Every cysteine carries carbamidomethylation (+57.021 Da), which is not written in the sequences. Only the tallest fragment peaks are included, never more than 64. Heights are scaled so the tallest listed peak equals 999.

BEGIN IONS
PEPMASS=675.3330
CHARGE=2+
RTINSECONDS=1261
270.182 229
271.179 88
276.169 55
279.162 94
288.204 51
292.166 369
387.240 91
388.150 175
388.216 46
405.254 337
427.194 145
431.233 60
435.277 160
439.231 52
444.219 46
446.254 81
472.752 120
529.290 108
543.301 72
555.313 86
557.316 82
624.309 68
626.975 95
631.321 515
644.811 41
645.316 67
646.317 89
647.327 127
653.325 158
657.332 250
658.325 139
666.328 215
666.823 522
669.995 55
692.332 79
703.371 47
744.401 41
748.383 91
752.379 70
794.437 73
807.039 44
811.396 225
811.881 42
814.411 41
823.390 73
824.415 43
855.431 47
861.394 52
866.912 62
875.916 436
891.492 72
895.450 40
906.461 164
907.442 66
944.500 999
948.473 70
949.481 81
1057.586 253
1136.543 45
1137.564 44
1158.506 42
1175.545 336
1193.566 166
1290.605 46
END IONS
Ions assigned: 444.22: y(4), 692.33: y(6), 1136.54: y(10), 1193.57: y(11), 529.29: b(5), 658.33: b(6), 906.46: b(8), 1175.55: b(11), 427.19: y(4)-NH3, 1158.51: b(11)-NH3, 666.33: prec-H2O++, 666.82: prec-NH3++
Best candidate: RGPFAEFTPGDR
Conf.: 99%
Modifications: none
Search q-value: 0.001
Source protein: GMP synthase [glutamine-hydrolyzing] (guaA, Q1D5W6)
Residues: 117-128
Species: Myxococcus xanthus
Neutral mass: 1348.651 Da
Order not shown by the fragments: P3-A5, F7-T8, P9-D11
Looks chimeric with: YKLPVTGCVVGR, charge 2, m/z 674.87; its peaks: 292.17: b(2), 647.33: y(6), 748.38: y(7), 944.50: y(9), 1057.59: y(10)

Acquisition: The sample was prepared from Myxococcus xanthus DK 1622. Recorded for this sample: strain: DK1622 background; material: cells. Peptides were produced with trypsin as the protease. These are HCD spectra acquired on Orbitrap Exploris 480.